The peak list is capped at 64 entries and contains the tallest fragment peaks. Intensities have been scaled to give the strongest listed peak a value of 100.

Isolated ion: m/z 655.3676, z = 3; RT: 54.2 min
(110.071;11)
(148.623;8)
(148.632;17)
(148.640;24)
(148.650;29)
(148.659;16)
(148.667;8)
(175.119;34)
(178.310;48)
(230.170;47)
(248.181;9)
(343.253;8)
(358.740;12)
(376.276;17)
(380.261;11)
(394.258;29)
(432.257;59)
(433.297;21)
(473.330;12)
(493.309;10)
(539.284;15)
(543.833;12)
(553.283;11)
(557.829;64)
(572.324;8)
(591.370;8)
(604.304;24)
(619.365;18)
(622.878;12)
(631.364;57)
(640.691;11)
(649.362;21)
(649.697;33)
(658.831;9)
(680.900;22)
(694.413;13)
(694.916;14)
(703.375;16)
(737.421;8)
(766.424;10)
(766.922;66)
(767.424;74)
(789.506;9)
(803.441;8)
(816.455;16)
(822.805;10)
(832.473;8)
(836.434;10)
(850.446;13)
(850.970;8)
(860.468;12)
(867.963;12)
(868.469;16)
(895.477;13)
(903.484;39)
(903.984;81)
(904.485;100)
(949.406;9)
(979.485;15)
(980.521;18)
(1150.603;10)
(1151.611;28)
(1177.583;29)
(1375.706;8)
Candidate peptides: {"(tmt)-EK(tmt)APTEFVGDVSAR": 0.99}
Chemical formula: C81[13C]8H144N20[15N]2O27; Theoretical neutral mass: 1963.0780 Da; Share of listed intensity explained: 46%; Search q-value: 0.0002; Protein match: ABC transporter G family member 11 (ABCG11, Q8RXN0); Organism: Arabidopsis thaliana; Residues whose order the peaks leave open: P4-T5, G9-D10, S12-A13
Peaks accounted for:
* 767.424 = b10++ 13C
* 766.922 = b10++
* 557.829 = b6++
* 432.257 = y4
* 631.364 = b7++
* 230.170 = tag ion
* 175.119 = y1
* 649.697 = parent-NH3+++
* 394.258 = b3++
* 1177.583 = y11
* 604.304 = y6
* 680.900 = b8++
* 649.362 = parent-H2O+++
* 703.375 = y7
* 816.455 = b11++
* 979.485 = y9
* 850.446 = y8
* 358.740 = b2++
* 493.309 = b5++
* 850.970 = b12-H2O++
* 803.441 = y13++

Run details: Taxonomy: Arabidopsis thaliana. The sample: strain: Col-4; material: seedlings; genotype: wild type; medium: half-strength Murashige and Skoog, 1% sucrose, agar; fraction: 5. Digestion protease: trypsin. The measurements used Orbitrap Fusion Lumos as the mass spectrometer and HCD for fragmentation.